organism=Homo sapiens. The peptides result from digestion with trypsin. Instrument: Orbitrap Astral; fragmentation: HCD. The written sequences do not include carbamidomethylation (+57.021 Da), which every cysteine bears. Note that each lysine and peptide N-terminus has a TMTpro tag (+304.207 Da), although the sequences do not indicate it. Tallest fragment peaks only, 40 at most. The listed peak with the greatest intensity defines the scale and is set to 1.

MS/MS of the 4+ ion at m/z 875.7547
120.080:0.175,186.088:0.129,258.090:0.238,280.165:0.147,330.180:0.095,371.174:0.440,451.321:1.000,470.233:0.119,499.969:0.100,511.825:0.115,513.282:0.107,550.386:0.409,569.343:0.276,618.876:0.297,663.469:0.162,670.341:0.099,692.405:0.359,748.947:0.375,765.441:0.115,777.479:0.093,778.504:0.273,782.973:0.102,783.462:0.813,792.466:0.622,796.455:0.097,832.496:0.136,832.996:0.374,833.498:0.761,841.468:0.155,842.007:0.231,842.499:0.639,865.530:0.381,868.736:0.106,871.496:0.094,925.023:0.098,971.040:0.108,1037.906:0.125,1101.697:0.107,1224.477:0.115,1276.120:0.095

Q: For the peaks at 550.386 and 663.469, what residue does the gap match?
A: The residue matching the gap of 113.083 is leucine or isoleucine (L/I), residue mass 113.084.

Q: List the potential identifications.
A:
  GIKDDVFLSVPCILGQNGISDLVK: confident, 99%

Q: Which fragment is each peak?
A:
120.08 → imm(F)
186.09 → internal GQ
258.09 → internal PC
371.17 → internal PCI
451.32 → y(1)+
511.83 → b(4)++
550.39 → y(2)+
569.34 → b(5)++
618.88 → b(6)++
663.47 → y(3)+
692.41 → b(7)++
748.95 → b(8)++
778.50 → y(4)+
783.46 → b(9)-H2O++
792.47 → b(9)++
833.00 → b(10)-H2O++
833.50 → b(10)-NH3++
842.01 → b(10)++
865.53 → y(5)+
871.50 → parent-NH3++++

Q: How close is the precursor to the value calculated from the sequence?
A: Theoretical m/z = 875.7558, thus error = -1.3 ppm.

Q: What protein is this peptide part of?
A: L-lactate dehydrogenase A chain (LDHA, P00338), residues 282 to 305.

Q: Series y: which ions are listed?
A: y1, y2, y3, y4 and y5.

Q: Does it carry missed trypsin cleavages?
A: The chain stayed uncut after K3, which makes 1.